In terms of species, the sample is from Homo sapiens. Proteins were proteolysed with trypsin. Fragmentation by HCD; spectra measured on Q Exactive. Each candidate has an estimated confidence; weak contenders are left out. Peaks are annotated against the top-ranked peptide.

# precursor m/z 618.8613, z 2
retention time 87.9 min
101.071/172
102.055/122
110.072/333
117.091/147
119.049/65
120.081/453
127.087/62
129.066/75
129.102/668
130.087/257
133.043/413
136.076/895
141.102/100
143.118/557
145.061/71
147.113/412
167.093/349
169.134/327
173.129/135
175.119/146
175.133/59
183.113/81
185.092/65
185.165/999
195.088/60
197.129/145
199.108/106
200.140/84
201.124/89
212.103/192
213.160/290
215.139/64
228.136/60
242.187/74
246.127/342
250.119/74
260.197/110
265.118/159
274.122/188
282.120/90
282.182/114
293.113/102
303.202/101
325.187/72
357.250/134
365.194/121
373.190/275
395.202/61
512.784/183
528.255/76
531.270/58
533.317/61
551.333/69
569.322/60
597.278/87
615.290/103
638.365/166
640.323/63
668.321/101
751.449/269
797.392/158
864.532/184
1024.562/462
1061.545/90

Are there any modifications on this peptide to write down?
Yes. The peptide carries the following: carbamidomethylation on C3 and carbamidomethylation on H7.

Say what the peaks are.
y1	147.113
y2	260.197
y3	357.250
y4	551.333
y5	638.365
y6	751.449
y7	864.532
y8	1024.562
y8++	512.784
y9++	569.322
b2	213.160
b3	373.190
y1-H2O	129.102
y1-NH3	130.087
y2-H2O	242.187
y4-H2O	533.317
a2	185.165
int LSH(cam)	395.202
H immonium	110.072
C(cam) immonium	133.043

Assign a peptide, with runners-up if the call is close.
VIC(cam)ILSH(cam)PIK, probability 90%

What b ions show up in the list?
b2 and b3.

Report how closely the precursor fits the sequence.
Taking 618.8603 as the calculated m/z, the error equals +1.6 ppm.

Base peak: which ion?
The ion observed at m/z 185.165 is a2. It represents the first 2 residues (VI), charge 1+, minus CO.